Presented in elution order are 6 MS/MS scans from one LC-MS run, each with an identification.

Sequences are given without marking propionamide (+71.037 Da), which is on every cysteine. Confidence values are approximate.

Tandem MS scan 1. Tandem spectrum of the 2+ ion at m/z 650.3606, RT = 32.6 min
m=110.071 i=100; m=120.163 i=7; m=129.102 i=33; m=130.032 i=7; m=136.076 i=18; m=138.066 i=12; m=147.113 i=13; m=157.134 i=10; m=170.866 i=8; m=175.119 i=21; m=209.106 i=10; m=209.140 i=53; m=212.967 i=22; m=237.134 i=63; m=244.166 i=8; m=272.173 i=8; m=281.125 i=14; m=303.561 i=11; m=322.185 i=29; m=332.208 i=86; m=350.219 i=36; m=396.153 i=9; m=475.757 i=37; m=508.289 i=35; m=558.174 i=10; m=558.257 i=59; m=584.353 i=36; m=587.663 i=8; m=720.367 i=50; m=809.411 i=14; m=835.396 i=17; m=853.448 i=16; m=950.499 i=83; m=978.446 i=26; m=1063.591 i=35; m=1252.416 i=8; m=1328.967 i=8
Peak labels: 175.119 = y(1) | 584.353 = y(6) | 853.448 = y(9) | 950.499 = y(10) | 475.757 = y(10)(2+) | 1063.591 = y(11) | 237.134 = b(2) | 350.219 = b(3) | 332.208 = b(3)-H2O | 209.140 = a(2) | 110.071 = imm(H)
Assignment: HVLPPGDAPAGLR (90%)

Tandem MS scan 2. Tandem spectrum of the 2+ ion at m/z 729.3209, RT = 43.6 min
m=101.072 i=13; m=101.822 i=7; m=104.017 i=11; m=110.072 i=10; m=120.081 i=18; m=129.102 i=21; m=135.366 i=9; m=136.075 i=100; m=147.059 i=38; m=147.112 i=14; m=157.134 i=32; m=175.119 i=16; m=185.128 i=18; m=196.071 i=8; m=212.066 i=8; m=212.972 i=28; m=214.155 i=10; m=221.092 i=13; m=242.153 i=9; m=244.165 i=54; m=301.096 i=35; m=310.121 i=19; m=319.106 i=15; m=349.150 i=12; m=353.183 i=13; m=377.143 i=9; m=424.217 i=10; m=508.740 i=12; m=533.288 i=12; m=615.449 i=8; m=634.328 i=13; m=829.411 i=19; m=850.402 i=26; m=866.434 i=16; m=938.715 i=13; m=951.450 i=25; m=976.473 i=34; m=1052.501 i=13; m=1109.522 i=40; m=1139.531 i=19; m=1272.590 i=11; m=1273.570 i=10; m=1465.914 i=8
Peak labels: 147.112 = y(1) | 244.165 = y(2) | 829.411 = y(7) | 976.473 = y(8) | 1139.531 = y(9) | 319.106 = b(3) | 129.102 = y(1)-H2O | 301.096 = b(3)-H2O | 120.081 = imm(F) | 136.075 = imm(Y)
Assignment: GSCYFDENNLPK (90%)
Probable second peptide in the scan: ALYGTTSETATWR (2+, m/z 728.86): 175.119 = y(1) | 185.128 = b(2) | 634.328 = y(5) | 850.402 = y(7) | 951.450 = y(8) | 1052.501 = y(9) | 1109.522 = y(10) | 1272.590 = y(11)

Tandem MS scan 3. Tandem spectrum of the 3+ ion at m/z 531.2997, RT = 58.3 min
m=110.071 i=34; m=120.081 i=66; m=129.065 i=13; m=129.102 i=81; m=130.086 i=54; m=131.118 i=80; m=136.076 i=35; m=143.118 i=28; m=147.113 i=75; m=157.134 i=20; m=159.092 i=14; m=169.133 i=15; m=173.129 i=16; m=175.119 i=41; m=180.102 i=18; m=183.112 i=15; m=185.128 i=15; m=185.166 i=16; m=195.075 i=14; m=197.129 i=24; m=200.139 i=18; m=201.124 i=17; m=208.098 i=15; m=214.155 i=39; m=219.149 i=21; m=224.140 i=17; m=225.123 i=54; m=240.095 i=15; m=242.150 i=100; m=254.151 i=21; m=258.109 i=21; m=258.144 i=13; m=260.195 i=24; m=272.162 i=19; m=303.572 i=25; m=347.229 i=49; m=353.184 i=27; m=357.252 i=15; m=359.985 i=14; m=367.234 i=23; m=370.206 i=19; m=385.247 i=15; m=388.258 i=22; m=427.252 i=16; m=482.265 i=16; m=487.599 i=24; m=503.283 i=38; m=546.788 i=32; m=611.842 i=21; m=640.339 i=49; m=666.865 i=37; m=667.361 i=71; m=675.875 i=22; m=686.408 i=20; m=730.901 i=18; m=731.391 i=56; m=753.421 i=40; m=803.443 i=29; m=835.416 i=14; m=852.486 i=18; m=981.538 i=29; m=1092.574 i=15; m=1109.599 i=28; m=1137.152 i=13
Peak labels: 147.113 = y(1) | 388.258 = y(3) | 503.283 = y(4) | 640.339 = y(5) | 753.421 = y(6) | 852.486 = y(7) | 981.538 = y(8) | 1109.599 = y(9) | 611.842 = y(10)(2+) | 675.875 = y(11)(2+) | 242.150 = b(2) | 370.206 = b(3) | 129.102 = y(1)-H2O | 130.086 = y(1)-NH3 | 258.144 = y(2)-NH3 | 482.265 = y(8)-H2O(2+) | 1092.574 = y(9)-NH3 | 546.788 = y(9)-NH3(2+) | 666.865 = y(11)-H2O(2+) | 667.361 = y(11)-NH3(2+) | 730.901 = y(12)-H2O(2+) | 731.391 = y(12)-NH3(2+) | 224.140 = b(2)-H2O | 225.123 = b(2)-NH3 | 353.184 = b(3)-NH3 | 214.155 = a(2) | 240.095 = internal-QE-H2O | 258.109 = internal-QE | 110.071 = imm(H)
Assignment: IQQLQEVLHDLQK (99%)

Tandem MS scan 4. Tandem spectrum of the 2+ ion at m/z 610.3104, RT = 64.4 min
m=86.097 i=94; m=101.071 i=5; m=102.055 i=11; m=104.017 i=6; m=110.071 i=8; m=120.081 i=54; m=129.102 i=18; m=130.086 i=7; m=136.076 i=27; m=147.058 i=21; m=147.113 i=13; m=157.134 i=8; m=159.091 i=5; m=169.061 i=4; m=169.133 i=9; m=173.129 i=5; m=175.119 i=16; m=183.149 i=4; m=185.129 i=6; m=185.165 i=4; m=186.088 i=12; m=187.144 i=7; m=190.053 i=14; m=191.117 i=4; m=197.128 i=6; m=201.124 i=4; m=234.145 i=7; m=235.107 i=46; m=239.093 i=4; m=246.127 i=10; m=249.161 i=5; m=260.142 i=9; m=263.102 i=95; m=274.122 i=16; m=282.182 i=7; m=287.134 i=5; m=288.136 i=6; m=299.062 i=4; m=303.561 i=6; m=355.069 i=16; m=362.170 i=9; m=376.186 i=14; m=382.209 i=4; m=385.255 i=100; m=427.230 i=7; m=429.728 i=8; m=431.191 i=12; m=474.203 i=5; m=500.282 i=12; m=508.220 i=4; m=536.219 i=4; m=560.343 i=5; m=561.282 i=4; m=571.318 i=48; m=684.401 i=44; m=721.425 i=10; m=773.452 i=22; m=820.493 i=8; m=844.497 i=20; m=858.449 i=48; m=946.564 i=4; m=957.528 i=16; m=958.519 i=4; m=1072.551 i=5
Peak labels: 175.119 = y(1) | 385.255 = y(3) | 500.282 = y(4) | 571.318 = y(5) | 684.401 = y(6) | 858.449 = y(7) | 429.728 = y(7)(2+) | 1072.551 = y(9) | 263.102 = b(2) | 362.170 = b(3) | 536.219 = b(4) | 235.107 = a(2) | 508.220 = a(4) | 157.134 = internal-IA-CO | 185.129 = internal-IA | 246.127 = internal-VC-CO | 260.142 = internal-CI-CO | 274.122 = internal-VC | 288.136 = internal-CI | 474.203 = internal-CIAD | 86.097 = imm(L/I) | 120.081 = imm(F)
Assignment: FDVCIADPLR (99%)

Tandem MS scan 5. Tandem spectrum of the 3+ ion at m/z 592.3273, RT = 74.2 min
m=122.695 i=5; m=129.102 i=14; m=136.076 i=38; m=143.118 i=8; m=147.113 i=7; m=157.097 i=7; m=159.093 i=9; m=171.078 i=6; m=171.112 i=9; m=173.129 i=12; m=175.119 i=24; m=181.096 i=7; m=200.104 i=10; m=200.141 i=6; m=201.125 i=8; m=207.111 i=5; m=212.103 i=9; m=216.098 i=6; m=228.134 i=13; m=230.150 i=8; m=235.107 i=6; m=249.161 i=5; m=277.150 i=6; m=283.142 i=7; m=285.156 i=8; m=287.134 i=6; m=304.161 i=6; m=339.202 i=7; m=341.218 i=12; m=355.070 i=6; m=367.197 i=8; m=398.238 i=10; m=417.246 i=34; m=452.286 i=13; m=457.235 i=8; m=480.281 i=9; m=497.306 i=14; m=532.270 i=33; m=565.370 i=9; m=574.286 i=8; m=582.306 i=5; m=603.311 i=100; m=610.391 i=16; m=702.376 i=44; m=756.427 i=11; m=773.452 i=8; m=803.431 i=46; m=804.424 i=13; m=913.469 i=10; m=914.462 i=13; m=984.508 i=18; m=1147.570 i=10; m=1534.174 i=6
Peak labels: 175.119 = y(1) | 304.161 = y(2) | 417.246 = y(3) | 532.270 = y(4) | 603.311 = y(5) | 702.376 = y(6) | 803.431 = y(7) | 157.097 = b(2) | 497.306 = b(5) | 610.391 = b(6) | 773.452 = b(7) | 287.134 = y(2)-NH3 | 913.469 = y(8)-H2O | 914.462 = y(8)-NH3 | 457.235 = y(8)-H2O(2+) | 984.508 = y(9)-H2O | 1147.570 = y(10)-H2O | 574.286 = y(10)-H2O(2+) | 367.197 = b(4)-NH3 | 480.281 = b(5)-NH3 | 756.427 = b(7)-NH3 | 129.102 = a(2) | 143.118 = internal-GL-CO | 171.112 = internal-GL | 173.129 = internal-TV-CO | 200.104 = internal-AQ | 200.141 = internal-LN-CO | 201.125 = internal-TV | 207.111 = internal-YA-CO | 228.134 = internal-LN | 235.107 = internal-YA | 285.156 = internal-GLN | 341.218 = internal-LNL | 398.238 = internal-GLNL | 136.076 = imm(Y)
Assignment: VGLNLLYAQTVADIER (99%)

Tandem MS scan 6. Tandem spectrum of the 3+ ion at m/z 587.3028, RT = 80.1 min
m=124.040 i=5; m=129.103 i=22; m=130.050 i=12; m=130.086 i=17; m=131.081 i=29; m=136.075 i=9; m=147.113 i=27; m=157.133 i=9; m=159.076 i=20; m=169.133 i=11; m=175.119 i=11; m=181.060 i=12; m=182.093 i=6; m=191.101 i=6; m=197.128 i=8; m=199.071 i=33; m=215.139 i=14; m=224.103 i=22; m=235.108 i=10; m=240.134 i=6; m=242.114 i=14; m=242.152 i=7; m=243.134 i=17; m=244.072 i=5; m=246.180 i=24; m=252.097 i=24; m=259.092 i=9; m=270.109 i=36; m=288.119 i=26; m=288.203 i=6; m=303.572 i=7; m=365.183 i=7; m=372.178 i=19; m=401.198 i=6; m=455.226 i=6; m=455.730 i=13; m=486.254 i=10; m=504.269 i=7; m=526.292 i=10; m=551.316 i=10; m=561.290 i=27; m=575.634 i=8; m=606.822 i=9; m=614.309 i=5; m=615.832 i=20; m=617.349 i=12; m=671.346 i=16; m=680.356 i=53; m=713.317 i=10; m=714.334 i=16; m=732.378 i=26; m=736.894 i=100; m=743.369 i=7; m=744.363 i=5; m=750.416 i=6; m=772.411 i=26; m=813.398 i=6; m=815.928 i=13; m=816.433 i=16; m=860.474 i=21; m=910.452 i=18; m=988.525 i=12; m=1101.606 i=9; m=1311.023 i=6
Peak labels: 147.113 = y(1) | 246.180 = y(2) | 504.269 = y(4) | 617.349 = y(5) | 732.378 = y(6) | 860.474 = y(7) | 988.525 = y(8) | 1101.606 = y(9) | 551.316 = y(9)(2+) | 615.832 = y(10)(2+) | 680.356 = y(11)(2+) | 736.894 = y(12)(2+) | 772.411 = y(13)(2+) | 815.928 = y(14)(2+) | 130.050 = b(1) | 288.119 = b(3) | 401.198 = b(4) | 129.103 = y(1)-H2O | 130.086 = y(1)-NH3 | 486.254 = y(4)-H2O | 606.822 = y(10)-H2O(2+) | 671.346 = y(11)-H2O(2+) | 199.071 = b(2)-H2O | 270.109 = b(3)-H2O | 131.081 = internal-SA-CO | 159.076 = internal-SA | 215.139 = internal-LE-CO | 242.152 = internal-LQ | 243.134 = internal-LE | 259.092 = internal-EE | 372.178 = internal-LEE | 816.433 = y(14)(2+) M+1
Assignment: [Acetyl]-SSALEELQKDLEEVK (99%)

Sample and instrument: The sample originates from Bos taurus. Sample details: strain: German Holstein; material: kidney cortex and medulla; medium: total mixed ration, 15% crude protein. Digest: trypsin. Source instrument: Q Exactive HF.